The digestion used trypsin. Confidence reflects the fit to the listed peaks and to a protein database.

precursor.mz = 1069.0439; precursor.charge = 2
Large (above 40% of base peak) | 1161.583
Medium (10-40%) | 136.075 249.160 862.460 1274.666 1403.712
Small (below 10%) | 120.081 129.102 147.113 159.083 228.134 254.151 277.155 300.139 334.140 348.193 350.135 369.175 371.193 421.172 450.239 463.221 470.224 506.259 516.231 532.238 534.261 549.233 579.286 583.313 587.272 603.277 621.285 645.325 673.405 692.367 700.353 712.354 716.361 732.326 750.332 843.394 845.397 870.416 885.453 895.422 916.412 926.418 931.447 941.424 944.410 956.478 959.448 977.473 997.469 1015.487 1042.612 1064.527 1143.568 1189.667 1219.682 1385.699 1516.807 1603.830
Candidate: LYADASIEIPSDGLLEMTAK [99%]
Mass error: +3.4 ppm
Share of listed intensity explained: 67%
Bonds covered: 14 of 19
Observed mass: 2136.073 Da
Order taken from the database: L1-Y2, S11-D12, G13-L14, M17-A19
Fragment assignments: 129.102 -> y1-H2O; 136.075 -> immonium Y; 147.113 -> y1; 249.160 -> a2; 277.155 -> b2; 348.193 -> b3; 350.135 -> int. YAD; 421.172 -> int. YADA; 450.239 -> y4; 463.221 -> b4; 470.224 -> int. PSDGL; 506.259 -> a5; 534.261 -> b5; 579.286 -> y5; 583.313 -> int. PSDGLL; 603.277 -> b6-H2O; 621.285 -> b6; 692.367 -> y6; 716.361 -> b7-H2O; 845.397 -> b8-H2O; 862.460 -> y8; 1064.527 -> y10; 1143.568 -> y11-H2O; 1161.583 -> y11; 1274.666 -> y12; 1385.699 -> y13-H2O; 1403.712 -> y13; 1516.807 -> y14; 1603.830 -> y15